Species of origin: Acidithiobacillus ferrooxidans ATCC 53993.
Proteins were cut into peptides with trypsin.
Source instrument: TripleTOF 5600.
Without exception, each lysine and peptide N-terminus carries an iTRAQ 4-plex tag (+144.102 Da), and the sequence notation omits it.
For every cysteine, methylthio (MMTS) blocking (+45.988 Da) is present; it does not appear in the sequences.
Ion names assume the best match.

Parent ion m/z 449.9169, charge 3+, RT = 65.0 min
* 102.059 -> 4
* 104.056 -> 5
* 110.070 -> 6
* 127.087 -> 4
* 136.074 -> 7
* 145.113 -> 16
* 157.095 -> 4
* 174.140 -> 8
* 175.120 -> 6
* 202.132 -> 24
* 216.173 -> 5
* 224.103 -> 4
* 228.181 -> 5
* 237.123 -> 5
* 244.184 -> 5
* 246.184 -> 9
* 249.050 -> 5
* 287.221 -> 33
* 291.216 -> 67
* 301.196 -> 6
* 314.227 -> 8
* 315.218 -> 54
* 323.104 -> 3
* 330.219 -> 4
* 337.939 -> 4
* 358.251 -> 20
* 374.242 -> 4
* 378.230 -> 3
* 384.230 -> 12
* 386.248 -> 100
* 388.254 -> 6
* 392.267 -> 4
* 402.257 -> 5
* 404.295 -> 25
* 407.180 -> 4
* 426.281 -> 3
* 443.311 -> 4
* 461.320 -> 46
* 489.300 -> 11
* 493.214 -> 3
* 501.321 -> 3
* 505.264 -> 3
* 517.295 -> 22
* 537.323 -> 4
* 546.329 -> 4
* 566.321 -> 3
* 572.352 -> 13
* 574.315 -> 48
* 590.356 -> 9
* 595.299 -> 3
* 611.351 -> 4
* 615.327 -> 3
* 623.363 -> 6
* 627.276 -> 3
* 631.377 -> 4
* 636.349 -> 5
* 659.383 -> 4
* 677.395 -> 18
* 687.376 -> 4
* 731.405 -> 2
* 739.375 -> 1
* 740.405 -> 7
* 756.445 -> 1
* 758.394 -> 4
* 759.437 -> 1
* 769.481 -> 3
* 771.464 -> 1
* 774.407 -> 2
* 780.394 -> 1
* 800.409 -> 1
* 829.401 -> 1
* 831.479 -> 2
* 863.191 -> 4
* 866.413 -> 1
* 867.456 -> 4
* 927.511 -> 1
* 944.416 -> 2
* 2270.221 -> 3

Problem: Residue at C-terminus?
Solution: Lysine, written K.

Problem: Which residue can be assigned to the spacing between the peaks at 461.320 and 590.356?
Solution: A residue mass of 129.043, that of glutamate (E), matches the observed gap of 129.036.

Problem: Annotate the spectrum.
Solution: 104.056: Imm-M; 202.132: b1; 287.221: a2; 291.216: y1; 315.218: b2; 358.251: a3; 386.248: b3; 404.295: y2; 443.311: y3-18; 461.320: y3; 489.300: a4; 517.295: b4; 572.352: y4-18; 574.315: b5; 590.356: y4; 659.383: y5-18; 677.395: y5; 756.445: y6-18; 758.394: b7; 831.479: y7

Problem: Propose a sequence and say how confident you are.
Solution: GIAMGPSEGLK (near certain)

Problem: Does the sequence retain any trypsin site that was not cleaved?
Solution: None.

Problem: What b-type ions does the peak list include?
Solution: b1, b2, b3, b4, b5 and b7.

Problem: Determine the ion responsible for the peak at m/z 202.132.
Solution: That's b1 at m/z 202.132, in other words the first residue (G), charge 1+.

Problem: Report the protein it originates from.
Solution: ATP synthase subunit beta (atpD, A0A2W1K1F3), residues 60 to 70.